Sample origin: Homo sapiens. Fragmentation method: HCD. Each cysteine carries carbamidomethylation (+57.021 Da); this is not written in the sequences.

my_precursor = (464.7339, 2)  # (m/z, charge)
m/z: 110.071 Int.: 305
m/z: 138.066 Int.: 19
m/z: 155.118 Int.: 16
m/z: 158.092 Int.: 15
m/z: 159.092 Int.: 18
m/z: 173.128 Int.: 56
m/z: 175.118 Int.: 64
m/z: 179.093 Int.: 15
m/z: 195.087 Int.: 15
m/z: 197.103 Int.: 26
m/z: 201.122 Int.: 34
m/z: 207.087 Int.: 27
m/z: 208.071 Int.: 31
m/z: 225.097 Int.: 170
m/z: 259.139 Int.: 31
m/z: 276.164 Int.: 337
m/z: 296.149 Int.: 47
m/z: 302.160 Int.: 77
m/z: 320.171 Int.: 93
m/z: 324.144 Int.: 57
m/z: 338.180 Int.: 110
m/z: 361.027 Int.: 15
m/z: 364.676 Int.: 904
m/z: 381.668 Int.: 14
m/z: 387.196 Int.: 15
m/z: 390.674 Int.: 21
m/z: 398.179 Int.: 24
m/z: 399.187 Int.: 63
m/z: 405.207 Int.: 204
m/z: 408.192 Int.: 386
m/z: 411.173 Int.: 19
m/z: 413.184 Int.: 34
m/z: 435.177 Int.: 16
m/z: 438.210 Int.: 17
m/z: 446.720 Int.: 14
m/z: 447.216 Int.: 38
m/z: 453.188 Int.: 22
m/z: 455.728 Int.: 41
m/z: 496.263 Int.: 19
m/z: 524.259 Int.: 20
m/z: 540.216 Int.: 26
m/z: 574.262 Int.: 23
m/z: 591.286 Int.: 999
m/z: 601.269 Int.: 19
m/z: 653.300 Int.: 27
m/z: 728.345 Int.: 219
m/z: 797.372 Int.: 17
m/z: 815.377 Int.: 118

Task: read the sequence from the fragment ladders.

The precursor has m/z 464.7339 and charge 2+, which gives a neutral mass of 927.453 Da.

We read the y series from the C-terminus, starting from water plus a proton (19.018):
y1 175.118: +156.100 = R
y2 276.164: +101.046 = T
y3 405.207: +129.043 = E
y4 591.286: +186.079 = W
y5 728.345: +137.059 = H
y6 815.377: +87.032 = S
Final y -> MH+: 113.08 = L/I

The b series goes from the N-terminus, and its starting value is a proton (1.007):
b2 201.122: +200.115 = a mass that would fit L/I + S, or T + V
b3 338.180: +137.058 = H
b4 524.259: +186.079 = W
b5 653.300: +129.041 = E
From: last b ion; to: whole peptide (MH+ - H2O); difference: 257.15 = a mass that would fit E + K, or R + T

The peptide matched here is LSHWETR; its mass is calculated as 927.456 Da. The masses do not tell L from I, so that choice is not read from the ladders.

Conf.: 0.99
Fragment annotation: 110.071: H immonium; 158.092: y1-17; 159.092: W immonium; 173.128: a2; 175.118: y1; 197.103: internal SH-28; 201.122: b2; 207.087: internal SH-18; 225.097: internal SH; 259.139: y2-17; 276.164: y2; 296.149: y4^2; 320.171: b3-18; 324.144: internal HW; 338.180: b3; 364.676: y5^2; 387.196: y3-18; 399.187: y6-18^2; 405.207: y3; 408.192: y6^2; 411.173: internal SHW; 435.177: internal HWE-18; 453.188: internal HWE; 455.728: parent-18^2; 496.263: a4; 524.259: b4; 540.216: internal SHWE; 574.262: y4-17; 591.286: y4; 653.300: b5; 728.345: y5; 797.372: y6-18; 815.377: y6